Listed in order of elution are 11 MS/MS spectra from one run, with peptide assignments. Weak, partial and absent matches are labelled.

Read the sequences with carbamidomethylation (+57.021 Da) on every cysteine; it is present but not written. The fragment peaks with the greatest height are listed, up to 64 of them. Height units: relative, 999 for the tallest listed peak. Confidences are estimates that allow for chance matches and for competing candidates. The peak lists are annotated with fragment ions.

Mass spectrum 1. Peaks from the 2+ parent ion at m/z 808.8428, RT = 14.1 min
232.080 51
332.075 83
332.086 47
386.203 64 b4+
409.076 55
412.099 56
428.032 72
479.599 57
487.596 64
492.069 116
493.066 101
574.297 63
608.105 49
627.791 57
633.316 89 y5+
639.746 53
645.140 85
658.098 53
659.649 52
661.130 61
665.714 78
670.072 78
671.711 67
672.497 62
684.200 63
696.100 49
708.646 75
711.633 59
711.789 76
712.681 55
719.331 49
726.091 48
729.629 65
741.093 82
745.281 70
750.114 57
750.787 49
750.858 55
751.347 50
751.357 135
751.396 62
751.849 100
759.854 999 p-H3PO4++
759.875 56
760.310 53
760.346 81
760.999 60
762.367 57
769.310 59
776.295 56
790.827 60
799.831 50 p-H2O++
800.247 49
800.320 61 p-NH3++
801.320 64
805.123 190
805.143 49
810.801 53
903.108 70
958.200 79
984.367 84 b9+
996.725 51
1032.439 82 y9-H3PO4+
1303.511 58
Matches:
* KADATSS[Phospho]QDSELER	25%
* KADATS[Phospho]SQDSELER	20%
* KADAT[Phospho]SSQDSELER	15%
Same sequence; the site is what is uncertain.

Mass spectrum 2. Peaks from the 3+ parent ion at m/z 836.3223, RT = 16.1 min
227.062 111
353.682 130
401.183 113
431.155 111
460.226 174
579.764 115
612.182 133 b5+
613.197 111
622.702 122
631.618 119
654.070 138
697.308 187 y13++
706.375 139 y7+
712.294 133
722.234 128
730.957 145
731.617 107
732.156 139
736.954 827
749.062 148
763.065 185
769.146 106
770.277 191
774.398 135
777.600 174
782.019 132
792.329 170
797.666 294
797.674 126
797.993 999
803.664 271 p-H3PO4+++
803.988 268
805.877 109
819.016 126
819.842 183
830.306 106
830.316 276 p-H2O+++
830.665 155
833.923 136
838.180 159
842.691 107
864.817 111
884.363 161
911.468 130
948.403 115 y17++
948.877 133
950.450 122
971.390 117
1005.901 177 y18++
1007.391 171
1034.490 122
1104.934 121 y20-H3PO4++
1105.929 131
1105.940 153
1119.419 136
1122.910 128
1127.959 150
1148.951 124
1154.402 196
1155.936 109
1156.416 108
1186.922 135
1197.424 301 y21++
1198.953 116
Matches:
* LSS[Phospho]EDEEEDEAEDDQSEASGKK	70%
* LS[Phospho]SEDEEEDEAEDDQSEASGKK	20%
Same sequence; the site is what is uncertain.
Protein's organism: Homo sapiens

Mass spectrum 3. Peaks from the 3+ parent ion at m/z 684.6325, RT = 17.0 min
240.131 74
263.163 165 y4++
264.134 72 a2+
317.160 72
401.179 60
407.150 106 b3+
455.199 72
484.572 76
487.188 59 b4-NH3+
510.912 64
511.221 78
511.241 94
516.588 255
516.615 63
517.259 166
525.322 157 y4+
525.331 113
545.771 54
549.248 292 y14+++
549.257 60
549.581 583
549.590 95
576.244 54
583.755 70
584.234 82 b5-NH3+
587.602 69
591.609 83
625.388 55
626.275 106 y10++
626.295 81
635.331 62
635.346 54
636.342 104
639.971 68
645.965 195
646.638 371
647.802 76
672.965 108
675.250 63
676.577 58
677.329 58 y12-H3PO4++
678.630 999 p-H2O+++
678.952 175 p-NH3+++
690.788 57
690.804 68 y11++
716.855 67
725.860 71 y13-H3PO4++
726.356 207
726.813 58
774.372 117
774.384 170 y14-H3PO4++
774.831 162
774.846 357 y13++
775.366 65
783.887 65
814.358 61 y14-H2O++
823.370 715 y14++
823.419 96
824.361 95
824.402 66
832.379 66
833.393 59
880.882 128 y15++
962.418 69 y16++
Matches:
* QYDPPAESQQSES[Phospho]PPRR	75%
* QYDPPAESQQS[Phospho]ESPPRR	15%
* QYDPPAES[Phospho]QQSESPPRR	10%
Same sequence; the site is what is uncertain.
Protein's organism: Homo sapiens

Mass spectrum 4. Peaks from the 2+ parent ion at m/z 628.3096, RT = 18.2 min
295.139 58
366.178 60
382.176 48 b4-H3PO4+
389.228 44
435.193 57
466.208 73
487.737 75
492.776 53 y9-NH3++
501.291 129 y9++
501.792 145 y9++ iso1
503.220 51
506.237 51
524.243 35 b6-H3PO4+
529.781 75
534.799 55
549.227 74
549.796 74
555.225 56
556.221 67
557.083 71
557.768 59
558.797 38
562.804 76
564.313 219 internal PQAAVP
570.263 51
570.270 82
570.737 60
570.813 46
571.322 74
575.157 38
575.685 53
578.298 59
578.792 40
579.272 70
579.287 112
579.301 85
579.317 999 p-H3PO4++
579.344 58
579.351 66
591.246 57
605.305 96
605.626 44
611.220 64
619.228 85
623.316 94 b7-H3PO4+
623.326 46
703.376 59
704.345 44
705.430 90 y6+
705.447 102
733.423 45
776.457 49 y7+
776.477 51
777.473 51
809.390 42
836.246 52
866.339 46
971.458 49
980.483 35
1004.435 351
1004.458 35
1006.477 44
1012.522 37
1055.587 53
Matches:
* S[Phospho]SPQAAVPYKK	50%
* SS[Phospho]PQAAVPYKK	45%
Same sequence; the site is what is uncertain.
Protein's organism: Homo sapiens

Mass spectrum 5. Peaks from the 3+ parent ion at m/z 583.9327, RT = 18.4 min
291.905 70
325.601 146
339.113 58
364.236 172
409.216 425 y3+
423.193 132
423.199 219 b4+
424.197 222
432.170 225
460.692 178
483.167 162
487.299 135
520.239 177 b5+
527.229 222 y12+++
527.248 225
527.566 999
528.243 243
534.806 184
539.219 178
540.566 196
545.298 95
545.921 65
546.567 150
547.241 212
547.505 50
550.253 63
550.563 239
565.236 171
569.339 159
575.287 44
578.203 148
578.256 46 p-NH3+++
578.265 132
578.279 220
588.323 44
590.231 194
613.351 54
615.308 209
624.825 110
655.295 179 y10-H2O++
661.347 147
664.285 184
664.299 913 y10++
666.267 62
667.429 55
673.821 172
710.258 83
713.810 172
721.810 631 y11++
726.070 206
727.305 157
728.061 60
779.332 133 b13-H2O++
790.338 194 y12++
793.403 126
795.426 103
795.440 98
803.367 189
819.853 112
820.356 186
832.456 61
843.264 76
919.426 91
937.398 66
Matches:
* LGHDPY[Phospho]RLGHDAYR	85%
Calculated mass: 1748.7784 Da; Mass error: -1.2 ppm; Share of listed intensity explained: 27%; Backbone bonds with an ion: 5 of 13; Protein's organism: Homo sapiens

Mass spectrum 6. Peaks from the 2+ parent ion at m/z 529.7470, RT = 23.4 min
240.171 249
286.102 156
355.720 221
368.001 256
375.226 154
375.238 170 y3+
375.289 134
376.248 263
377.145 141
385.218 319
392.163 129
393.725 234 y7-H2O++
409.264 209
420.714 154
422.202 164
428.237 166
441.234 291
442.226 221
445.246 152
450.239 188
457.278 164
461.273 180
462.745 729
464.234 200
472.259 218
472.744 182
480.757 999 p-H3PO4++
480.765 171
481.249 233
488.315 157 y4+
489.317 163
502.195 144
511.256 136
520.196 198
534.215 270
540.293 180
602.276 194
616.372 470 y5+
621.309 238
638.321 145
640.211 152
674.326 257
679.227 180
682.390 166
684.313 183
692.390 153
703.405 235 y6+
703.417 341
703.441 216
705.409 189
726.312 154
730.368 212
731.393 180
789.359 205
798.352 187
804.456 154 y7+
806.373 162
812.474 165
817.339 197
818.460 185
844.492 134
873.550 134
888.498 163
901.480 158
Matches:
* S[Phospho]STSQISLR	55%
* SS[Phospho]TSQISLR	40%
Same sequence; the site is what is uncertain.
Protein's organism: Homo sapiens

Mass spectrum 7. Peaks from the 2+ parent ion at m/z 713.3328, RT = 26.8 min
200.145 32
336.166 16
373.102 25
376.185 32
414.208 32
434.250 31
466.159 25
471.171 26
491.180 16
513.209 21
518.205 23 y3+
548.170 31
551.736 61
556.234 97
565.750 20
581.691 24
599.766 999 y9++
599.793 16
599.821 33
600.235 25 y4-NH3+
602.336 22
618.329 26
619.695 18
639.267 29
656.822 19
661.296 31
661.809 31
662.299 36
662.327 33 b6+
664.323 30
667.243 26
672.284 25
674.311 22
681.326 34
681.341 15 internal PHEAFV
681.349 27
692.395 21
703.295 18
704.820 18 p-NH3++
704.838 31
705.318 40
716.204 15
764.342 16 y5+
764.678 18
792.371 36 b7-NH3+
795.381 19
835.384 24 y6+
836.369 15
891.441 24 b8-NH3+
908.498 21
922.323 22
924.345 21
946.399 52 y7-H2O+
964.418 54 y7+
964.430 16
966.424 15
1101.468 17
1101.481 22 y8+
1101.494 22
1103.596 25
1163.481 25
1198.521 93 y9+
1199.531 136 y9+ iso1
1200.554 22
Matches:
* NIPHEAFVY[Phospho]QK	99%
Calculated mass: 1424.6490 Da; Mass error: +1.5 ppm; Share of listed intensity explained: 55%; Backbone bonds with an ion: 6 of 10; Protein's organism: Homo sapiens

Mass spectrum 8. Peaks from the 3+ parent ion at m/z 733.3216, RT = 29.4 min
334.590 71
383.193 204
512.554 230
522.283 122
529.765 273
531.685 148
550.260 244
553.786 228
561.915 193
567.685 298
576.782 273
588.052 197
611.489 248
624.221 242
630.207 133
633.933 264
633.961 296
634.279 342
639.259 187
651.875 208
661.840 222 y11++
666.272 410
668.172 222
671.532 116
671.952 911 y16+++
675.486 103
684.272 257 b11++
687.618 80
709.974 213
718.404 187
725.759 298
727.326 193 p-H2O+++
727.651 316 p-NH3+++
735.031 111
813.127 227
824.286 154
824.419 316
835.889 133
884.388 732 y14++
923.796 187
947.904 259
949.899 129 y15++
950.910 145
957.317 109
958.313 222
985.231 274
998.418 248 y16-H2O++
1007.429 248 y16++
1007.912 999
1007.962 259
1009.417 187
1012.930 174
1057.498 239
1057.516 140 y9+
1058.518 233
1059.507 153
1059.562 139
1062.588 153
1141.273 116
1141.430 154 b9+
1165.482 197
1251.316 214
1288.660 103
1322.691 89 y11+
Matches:
* ALDMSY[Phospho]DHKPEDEVELAR	90%
Calculated mass: 2196.9399 Da; Mass error: +1.4 ppm; Share of listed intensity explained: 24%; Backbone bonds with an ion: 6 of 17; Protein's organism: Homo sapiens

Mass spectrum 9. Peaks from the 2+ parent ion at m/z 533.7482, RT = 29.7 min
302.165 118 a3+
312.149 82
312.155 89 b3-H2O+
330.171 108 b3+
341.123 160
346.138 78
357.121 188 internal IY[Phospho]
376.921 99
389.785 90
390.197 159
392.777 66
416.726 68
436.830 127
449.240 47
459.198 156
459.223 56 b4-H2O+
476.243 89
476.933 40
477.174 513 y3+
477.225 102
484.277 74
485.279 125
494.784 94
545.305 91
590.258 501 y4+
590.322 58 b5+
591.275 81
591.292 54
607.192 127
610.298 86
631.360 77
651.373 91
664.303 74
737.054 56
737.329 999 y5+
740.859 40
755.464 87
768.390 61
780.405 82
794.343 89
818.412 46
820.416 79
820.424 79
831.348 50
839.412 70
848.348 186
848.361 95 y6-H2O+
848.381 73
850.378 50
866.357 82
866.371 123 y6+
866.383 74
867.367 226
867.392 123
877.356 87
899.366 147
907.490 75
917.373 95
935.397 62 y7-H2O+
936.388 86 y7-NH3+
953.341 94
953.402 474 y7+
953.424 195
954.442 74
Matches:
* LSEFIY[Phospho]SK	99%
Calculated mass: 1065.4784 Da; Mass error: +3.2 ppm; Share of listed intensity explained: 43%; Backbone bonds with an ion: 5 of 7; Protein's organism: Homo sapiens

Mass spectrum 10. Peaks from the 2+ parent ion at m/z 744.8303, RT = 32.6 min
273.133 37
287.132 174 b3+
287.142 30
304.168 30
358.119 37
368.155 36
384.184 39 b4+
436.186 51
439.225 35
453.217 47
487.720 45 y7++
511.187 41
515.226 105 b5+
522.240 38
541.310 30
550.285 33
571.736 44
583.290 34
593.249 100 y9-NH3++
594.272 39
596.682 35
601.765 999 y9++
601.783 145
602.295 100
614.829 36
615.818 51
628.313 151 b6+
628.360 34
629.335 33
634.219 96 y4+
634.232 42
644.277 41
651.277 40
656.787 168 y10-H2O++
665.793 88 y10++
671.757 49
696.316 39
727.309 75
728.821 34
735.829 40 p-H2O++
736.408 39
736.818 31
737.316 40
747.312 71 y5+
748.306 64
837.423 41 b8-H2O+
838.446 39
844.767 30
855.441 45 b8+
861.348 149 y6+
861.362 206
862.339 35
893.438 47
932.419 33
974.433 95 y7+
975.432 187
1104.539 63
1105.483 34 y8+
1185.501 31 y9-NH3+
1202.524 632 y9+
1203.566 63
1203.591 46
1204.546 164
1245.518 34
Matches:
* TGQPMINLY[Phospho]TDR	95%
Calculated mass: 1487.6480 Da; Mass error: -1.3 ppm; Share of listed intensity explained: 56%; Backbone bonds with an ion: 7 of 11; Protein's organism: Homo sapiens

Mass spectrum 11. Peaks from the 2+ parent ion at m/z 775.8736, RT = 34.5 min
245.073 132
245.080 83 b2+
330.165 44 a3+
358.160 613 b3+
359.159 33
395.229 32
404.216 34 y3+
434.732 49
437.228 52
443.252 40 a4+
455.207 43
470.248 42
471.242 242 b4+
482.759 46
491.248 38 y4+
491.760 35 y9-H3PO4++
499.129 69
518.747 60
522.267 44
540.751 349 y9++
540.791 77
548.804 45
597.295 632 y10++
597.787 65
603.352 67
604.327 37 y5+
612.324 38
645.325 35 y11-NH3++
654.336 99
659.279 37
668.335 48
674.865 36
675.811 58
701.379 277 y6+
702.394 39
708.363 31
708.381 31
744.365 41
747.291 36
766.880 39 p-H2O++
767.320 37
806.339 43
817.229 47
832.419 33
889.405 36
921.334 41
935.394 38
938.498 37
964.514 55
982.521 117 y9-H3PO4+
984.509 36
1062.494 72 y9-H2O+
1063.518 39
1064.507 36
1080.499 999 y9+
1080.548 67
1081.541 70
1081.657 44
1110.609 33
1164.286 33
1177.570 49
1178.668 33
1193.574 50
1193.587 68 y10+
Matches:
* DEILPTT[Phospho]PISEQK	75%
* DEILPT[Phospho]TPISEQK	20%
Same sequence; the site is what is uncertain.
Protein's organism: Homo sapiens

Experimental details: Sample: Homo sapiens. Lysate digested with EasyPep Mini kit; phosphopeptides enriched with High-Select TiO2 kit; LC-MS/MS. The sample: strain: HEK293T; material: cell lysate; extract: TiO2 phosphopeptide enrichment. Protein digestion was performed with trypsin.